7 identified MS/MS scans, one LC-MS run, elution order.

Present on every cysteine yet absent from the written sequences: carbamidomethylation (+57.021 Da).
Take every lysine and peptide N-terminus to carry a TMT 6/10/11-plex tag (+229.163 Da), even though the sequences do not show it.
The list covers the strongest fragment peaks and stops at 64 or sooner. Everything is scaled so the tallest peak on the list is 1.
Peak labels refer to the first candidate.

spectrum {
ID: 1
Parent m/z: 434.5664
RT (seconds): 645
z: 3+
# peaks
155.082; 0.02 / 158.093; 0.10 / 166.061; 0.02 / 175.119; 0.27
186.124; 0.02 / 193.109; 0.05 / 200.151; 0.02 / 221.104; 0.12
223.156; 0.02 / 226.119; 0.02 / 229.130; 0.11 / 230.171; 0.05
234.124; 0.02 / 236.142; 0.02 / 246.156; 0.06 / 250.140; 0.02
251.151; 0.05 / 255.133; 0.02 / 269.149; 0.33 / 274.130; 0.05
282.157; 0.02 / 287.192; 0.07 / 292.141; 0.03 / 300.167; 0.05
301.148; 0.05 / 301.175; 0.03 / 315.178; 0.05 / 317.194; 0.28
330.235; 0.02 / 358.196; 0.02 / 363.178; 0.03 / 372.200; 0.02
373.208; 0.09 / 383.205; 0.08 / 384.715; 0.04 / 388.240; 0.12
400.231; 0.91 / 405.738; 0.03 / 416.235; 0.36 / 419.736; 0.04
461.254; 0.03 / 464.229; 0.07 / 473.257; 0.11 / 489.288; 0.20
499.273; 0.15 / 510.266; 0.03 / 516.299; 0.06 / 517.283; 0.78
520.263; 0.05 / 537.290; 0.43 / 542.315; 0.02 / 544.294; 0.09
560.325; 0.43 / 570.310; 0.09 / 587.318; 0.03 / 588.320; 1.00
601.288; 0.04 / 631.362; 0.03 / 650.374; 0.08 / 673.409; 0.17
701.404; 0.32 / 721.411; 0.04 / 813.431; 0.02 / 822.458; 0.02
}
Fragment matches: 175.119 y1 +R, 246.156 y2 +A, 317.194 y3 +A, 464.229 y4 +M[Oxidation], 601.288 y5 +H, 301.148 y5++, 287.192 b1 +G, 416.235 b2 +E, 517.283 b3 +T, 588.320 b4 +A, 701.404 b5 +L, 419.736 b6++ +H, 158.093 y1-NH3, 229.130 y2-NH3, 300.167 y3-NH3, 400.231 y4-CH4SO, 537.290 y5-CH4SO, 269.149 y5-CH4SO++, 650.374 y6-CH4SO, 721.411 y7-CH4SO, 822.458 y8-CH4SO, 499.273 b3-H2O, 570.310 b4-H2O, 388.240 a2, 489.288 a3, 560.325 a4, 673.409 a5, 223.156 int(LH-CO), 251.151 int(LH), 230.171 tag ion
Hits:
- GETALHM[Oxidation]AAR - almost certain

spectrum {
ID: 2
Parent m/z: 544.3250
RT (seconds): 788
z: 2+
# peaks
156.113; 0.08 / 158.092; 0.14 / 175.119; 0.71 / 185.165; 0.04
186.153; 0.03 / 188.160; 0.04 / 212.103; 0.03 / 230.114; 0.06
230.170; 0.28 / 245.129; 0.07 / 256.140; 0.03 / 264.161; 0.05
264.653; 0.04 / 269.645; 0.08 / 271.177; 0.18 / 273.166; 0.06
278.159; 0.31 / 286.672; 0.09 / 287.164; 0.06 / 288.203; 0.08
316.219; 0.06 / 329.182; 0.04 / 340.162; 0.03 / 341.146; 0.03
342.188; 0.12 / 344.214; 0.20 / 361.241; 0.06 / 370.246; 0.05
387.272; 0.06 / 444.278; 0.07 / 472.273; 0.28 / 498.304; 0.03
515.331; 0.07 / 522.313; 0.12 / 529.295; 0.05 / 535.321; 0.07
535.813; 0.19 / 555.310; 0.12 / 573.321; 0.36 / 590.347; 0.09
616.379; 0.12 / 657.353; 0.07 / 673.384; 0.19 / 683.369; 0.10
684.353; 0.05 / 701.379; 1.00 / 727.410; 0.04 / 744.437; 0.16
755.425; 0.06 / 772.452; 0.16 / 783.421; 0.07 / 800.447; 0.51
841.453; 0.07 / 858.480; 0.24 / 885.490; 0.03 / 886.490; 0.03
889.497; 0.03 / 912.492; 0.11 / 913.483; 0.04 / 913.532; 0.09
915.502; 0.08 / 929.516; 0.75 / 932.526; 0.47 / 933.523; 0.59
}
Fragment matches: 175.119 y1 +R, 288.203 y2 +L, 387.272 y3 +V, 515.331 y4 +Q, 616.379 y5 +T, 744.437 y6 +Q, 344.214 b1 +N, 472.273 b2 +Q, 573.321 b3 +T, 701.379 b4 +Q, 800.447 b5 +V, 913.532 b6 +L, 158.092 y1-NH3, 271.177 y2-NH3, 370.246 y3-NH3, 498.304 y4-NH3, 727.410 y6-NH3, 555.310 b3-H2O, 683.369 b4-H2O, 684.353 b4-NH3, 783.421 b5-NH3, 316.219 a1, 444.278 a2, 673.384 a4, 772.452 a5, 535.321 precursor-H2O++, 535.813 precursor-NH3++, 212.103 int(QT-H2O), 230.114 int(QT), 329.182 int(TQV), 230.170 tag ion
Hits:
- NQTQVLR - almost certain

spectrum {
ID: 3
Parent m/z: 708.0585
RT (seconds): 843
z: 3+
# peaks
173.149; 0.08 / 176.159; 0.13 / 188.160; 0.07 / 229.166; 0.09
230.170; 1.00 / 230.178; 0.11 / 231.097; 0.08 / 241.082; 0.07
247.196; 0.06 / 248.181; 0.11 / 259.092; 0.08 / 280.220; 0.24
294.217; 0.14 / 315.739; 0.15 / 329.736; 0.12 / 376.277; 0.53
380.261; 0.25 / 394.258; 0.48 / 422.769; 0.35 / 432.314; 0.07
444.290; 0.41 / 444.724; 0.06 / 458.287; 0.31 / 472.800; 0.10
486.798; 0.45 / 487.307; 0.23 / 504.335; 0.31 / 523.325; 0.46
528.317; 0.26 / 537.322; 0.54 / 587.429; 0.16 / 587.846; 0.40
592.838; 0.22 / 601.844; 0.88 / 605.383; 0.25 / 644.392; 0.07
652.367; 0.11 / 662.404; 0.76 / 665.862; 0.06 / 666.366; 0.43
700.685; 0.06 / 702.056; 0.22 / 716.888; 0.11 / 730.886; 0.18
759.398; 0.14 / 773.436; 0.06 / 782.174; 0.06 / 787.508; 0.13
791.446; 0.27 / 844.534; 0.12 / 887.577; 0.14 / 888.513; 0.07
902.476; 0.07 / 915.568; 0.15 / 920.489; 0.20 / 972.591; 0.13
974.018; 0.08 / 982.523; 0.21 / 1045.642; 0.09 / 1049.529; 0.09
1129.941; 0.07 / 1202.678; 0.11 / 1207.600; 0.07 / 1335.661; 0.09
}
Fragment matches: 376.277 y1 +K, 504.335 y2 +Q, 605.383 y3 +T, 662.404 y4 +G, 791.446 y5 +E, 920.489 y6 +E, 1049.529 y7 +E, 1207.600 y9 +GT, 1335.661 y11 +GA, 587.429 b1 +K, 294.217 b1++, 329.736 b2++ +A, 787.508 b3 +E, 394.258 b3++, 844.534 b4 +G, 422.769 b4++, 915.568 b5 +A, 458.287 b5++, 972.591 b6 +G, 486.798 b6++, 537.322 b7++ +T, 1202.678 b8 +E, 601.844 b8++, 666.366 b9++ +E, 730.886 b10++ +E, 759.398 b11++ +G, 487.307 y2-NH3, 644.392 y4-H2O, 773.436 y5-H2O, 902.476 y6-H2O, 528.317 b7-H2O++, 592.838 b8-H2O++, 887.577 a5, 702.056 precursor-H2O+++, 231.097 int(TE), 241.082 int(EE-H2O), 259.092 int(EE), 230.170 tag ion
Hits:
- KAEGAGTEEEGTQK - almost certain

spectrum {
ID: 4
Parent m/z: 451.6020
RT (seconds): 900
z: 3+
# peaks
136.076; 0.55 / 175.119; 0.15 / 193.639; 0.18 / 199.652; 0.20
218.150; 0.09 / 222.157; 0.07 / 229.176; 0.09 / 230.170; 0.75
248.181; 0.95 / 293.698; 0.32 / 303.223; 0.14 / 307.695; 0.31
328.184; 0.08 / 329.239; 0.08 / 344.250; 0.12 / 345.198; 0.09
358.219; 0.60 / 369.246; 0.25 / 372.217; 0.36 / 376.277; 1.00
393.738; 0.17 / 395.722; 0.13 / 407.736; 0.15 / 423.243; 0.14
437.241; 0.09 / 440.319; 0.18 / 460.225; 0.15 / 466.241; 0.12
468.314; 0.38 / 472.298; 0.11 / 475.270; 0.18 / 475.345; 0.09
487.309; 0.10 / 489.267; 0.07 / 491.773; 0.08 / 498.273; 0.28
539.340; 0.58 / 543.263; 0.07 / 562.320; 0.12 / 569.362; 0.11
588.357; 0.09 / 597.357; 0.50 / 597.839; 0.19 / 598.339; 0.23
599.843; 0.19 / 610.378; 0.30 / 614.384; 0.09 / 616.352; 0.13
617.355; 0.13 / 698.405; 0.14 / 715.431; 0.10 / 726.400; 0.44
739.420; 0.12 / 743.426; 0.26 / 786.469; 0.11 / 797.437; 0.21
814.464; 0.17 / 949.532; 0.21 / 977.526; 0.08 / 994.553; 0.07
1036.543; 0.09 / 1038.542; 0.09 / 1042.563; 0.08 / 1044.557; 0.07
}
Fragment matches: 376.277 y1 +K, 539.340 y2 +Y, 610.378 y3 +A, 739.420 y4 +E, 193.639 b1++ +R, 614.384 b3 +VE, 307.695 b3++, 743.426 b4 +E, 372.217 b4++, 814.464 b5 +A, 407.736 b5++, 977.526 b6 +Y, 489.267 b6++, 468.314 b2-NH3, 597.357 b3-NH3, 726.400 b4-NH3, 797.437 b5-NH3, 715.431 a4, 786.469 a5, 949.532 a6, 136.076 imm. Y, 230.170 tag ion
Hits:
- RVEEAYK - almost certain

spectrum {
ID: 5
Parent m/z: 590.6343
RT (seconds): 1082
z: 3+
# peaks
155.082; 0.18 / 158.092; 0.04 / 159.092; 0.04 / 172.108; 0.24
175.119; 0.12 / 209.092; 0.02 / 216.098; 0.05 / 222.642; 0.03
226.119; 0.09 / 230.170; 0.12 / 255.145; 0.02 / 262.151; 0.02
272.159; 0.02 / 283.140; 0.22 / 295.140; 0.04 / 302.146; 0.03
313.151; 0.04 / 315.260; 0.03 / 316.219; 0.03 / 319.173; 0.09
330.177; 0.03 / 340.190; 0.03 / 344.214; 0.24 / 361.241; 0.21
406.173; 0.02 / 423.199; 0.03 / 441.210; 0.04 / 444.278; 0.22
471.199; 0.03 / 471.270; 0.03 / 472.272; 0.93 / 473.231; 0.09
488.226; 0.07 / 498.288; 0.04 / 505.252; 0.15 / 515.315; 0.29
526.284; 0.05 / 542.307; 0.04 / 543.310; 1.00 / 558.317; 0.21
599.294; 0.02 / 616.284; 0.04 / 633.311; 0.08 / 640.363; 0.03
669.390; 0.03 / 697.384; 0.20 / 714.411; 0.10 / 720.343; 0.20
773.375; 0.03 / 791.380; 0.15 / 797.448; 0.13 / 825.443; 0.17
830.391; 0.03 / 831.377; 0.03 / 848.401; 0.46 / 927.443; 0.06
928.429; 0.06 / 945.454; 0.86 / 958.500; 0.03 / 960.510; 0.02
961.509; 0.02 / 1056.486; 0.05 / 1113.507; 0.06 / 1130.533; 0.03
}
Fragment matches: 175.119 y1 +R, 262.151 y2 +S, 319.173 y3 +G, 505.252 y4 +W, 633.311 y5 +Q, 720.343 y6 +S, 791.380 y7 +A, 848.401 y8 +G, 945.454 y9 +P, 473.231 y9++, 1130.533 y11 +GQ, 344.214 b1 +N, 472.272 b2 +Q, 543.310 b3 +A, 640.363 b4 +P, 697.384 b5 +G, 825.443 b6 +Q, 158.092 y1-NH3, 302.146 y3-NH3, 488.226 y4-NH3, 616.284 y5-NH3, 773.375 y7-H2O, 830.391 y8-H2O, 831.377 y8-NH3, 927.443 y9-H2O, 928.429 y9-NH3, 1056.486 y10-NH3, 1113.507 y11-NH3, 526.284 b3-NH3, 961.509 b8-H2O, 316.219 a1, 444.278 a2, 515.315 a3, 669.390 a5, 797.448 a6, 155.082 int(PG), 216.098 int(SQ), 226.119 int(QP), 283.140 int(PGQ), 313.151 int(PGAS), 441.210 int(PGASQ), 159.092 imm. W, 230.170 tag ion
Hits:
- NQAPGQPGASQWGSR - almost certain

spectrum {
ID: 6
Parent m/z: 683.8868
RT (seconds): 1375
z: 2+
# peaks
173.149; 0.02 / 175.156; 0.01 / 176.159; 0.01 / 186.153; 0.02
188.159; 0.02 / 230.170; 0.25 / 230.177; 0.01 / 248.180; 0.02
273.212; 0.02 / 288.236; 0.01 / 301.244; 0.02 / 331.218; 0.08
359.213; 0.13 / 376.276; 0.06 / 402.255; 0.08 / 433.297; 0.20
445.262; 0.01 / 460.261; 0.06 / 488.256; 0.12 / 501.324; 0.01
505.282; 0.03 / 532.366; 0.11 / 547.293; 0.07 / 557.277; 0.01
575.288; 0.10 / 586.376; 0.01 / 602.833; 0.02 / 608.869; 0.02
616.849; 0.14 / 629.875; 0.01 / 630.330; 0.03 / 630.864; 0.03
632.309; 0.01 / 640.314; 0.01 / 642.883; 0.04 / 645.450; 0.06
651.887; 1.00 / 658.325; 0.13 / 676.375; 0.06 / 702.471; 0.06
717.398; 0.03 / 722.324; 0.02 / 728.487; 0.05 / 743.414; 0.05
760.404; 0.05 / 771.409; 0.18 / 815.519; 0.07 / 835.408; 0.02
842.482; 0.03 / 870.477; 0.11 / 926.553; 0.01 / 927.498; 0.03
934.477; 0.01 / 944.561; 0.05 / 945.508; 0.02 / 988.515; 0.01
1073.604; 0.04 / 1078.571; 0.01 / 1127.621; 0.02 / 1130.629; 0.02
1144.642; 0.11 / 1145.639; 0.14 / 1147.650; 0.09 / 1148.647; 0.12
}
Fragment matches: 376.276 y1 +K, 433.297 y2 +G, 532.366 y3 +V, 645.450 y4 +L, 359.213 b1 +E, 488.256 b2 +E, 575.288 b3 +S, 722.324 b4 +M[Oxidation], 835.408 b5 +L, 934.477 b6 +V, 728.487 y5-CH4SO, 815.519 y6-CH4SO, 944.561 y7-CH4SO, 557.277 b3-H2O, 658.325 b4-CH4SO, 771.409 b5-CH4SO, 870.477 b6-CH4SO, 927.498 b7-CH4SO, 331.218 a1, 460.261 a2, 547.293 a3, 651.887 precursor-CH4SO++, 230.170 tag ion
Hits:
- EESM[Oxidation]LVGK - almost certain

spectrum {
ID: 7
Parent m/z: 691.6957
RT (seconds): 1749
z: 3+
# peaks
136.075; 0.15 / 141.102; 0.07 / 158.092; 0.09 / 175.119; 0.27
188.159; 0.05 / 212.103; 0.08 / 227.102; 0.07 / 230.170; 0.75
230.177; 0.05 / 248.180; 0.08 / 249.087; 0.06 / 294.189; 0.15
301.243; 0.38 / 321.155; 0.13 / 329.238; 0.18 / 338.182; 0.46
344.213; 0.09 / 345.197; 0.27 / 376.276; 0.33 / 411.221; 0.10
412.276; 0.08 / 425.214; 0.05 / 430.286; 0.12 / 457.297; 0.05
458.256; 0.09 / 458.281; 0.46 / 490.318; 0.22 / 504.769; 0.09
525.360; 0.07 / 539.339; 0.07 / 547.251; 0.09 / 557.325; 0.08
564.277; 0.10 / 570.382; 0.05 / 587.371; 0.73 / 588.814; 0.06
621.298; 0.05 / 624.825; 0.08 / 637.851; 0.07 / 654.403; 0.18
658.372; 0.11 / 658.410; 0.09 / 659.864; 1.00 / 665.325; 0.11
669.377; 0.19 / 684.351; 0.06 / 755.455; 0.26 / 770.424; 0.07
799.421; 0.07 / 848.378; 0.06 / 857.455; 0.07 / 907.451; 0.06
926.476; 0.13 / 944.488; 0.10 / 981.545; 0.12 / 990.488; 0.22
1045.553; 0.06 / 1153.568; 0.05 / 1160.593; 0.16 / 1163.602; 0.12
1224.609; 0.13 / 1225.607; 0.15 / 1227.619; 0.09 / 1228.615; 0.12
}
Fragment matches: 376.276 y1 +K, 490.318 y2 +N, 587.371 y3 +P, 294.189 y3++, 658.410 y4 +A, 755.455 y5 +P, 345.197 b1 +D, 458.281 b2 +I, 669.377 b4 +PN, 770.424 b5 +T, 857.455 b6 +S, 944.488 b7 +S, 926.476 b7-H2O, 430.286 a2, 230.170 tag ion
Hits:
- DIPNTSSMENPAPNK - almost certain

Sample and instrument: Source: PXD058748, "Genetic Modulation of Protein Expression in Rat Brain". Derived from Rattus norvegicus. Cleaved with trypsin. The spectra come from Orbitrap Fusion, and fragmentation was by HCD.